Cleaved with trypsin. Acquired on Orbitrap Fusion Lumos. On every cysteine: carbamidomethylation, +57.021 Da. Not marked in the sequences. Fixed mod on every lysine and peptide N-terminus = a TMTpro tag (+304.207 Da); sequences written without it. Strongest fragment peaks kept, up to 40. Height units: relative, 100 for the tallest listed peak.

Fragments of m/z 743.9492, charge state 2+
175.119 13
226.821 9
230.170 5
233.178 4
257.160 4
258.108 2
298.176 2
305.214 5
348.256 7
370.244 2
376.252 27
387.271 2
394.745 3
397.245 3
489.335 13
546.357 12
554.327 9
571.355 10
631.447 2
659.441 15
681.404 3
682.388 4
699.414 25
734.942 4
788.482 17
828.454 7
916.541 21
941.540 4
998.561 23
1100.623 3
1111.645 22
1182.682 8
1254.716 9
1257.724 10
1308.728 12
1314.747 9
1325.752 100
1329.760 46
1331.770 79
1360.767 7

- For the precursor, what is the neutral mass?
  It is 1485.884 Da, since (m/z − 1.00728) × 2 gives that value.

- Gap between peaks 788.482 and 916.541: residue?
  A residue mass of 128.059, that of glutamine (Q), matches the observed gap of 128.059.

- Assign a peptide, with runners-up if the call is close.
  AIGIEQPSLVR
Reliability: 0.99

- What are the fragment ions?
  376.252 (b1); 699.414 (y6); 998.561 (y9); 1111.645 (y10); 916.541 (b6); 788.482 (b5); 659.441 (b4); 489.335 (b2); 175.119 (y1); 546.357 (b3); 571.355 (y5); 554.327 (y5-NH3); 828.454 (y7); 348.256 (a1); 305.214 (tag ion); 682.388 (y6-NH3); 941.540 (y8); 734.942 (precursor-H2O++); 257.160 (y2-NH3); 681.404 (y6-H2O); 397.245 (int PSLV); 1100.623 (b8); 298.176 (int PSL); 370.244 (y3-NH3); 387.271 (y3); 258.108 (int EQ); 631.447 (a4)

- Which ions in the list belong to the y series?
  y1, y3, y5, y6, y7, y8, y9 and y10.

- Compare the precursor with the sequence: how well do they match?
  Against the calculated m/z of 743.9493, the error is -0.1 ppm.

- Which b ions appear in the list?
  b1, b2, b3, b4, b5, b6 and b8.

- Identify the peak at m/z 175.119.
  At m/z 175.119: y1, corresponding to the last residue (R), charge 1+.